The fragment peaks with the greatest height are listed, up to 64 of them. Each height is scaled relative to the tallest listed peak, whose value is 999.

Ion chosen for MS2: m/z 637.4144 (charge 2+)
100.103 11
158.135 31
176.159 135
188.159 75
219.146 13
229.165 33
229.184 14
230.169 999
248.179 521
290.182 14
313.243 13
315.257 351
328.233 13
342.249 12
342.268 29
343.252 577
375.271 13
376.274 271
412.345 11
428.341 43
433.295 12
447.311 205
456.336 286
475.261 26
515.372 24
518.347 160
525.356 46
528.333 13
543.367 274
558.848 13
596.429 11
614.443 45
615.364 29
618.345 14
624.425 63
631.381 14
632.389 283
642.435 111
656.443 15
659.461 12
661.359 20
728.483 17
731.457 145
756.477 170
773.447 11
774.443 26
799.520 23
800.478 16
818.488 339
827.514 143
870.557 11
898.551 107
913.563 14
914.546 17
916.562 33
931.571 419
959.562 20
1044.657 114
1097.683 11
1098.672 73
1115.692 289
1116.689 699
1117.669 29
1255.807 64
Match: [TMT6plex]-ILSVNAAK[TMT6plex] (high)
Molecular formula: C52[13C]8H106N12[15N]2O15 | Theoretical neutral mass: 1272.8171 Da | Mass error: -2.3 ppm | Share of listed intensity explained: 68% | Backbone bonds with an ion: 7 of 7 | From protein: T-complex protein 1 subunit alpha (NEMVEDRAFT_v1g109595, A7S924) | Location: 401-408 | Measured neutral mass: 1272.814 Da | Order not fixed by the main ion series: none
Fragment matches: 230.169 is intact tag, 315.257 is a(1), 343.252 is b(1), 376.274 is y(1), 428.341 is a(2), 447.311 is y(2), 456.336 is b(2), 515.372 is a(3), 518.347 is y(3), 525.356 is b(3)-H2O, 543.367 is b(3), 614.443 is a(4), 615.364 is y(4)-NH3, 624.425 is b(4)-H2O, 632.389 is y(4), 642.435 is b(4), 728.483 is a(5), 731.457 is y(5), 756.477 is b(5), 799.520 is a(6), 800.478 is y(6)-H2O, 818.488 is y(6), 827.514 is b(6), 870.557 is a(7), 898.551 is b(7), 913.563 is y(7)-H2O, 914.546 is y(7)-NH3, 931.571 is y(7)

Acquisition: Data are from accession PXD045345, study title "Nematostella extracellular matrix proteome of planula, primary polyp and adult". Taxon: Nematostella vectensis. Protease for the digest: trypsin. Which instrument? Q Exactive.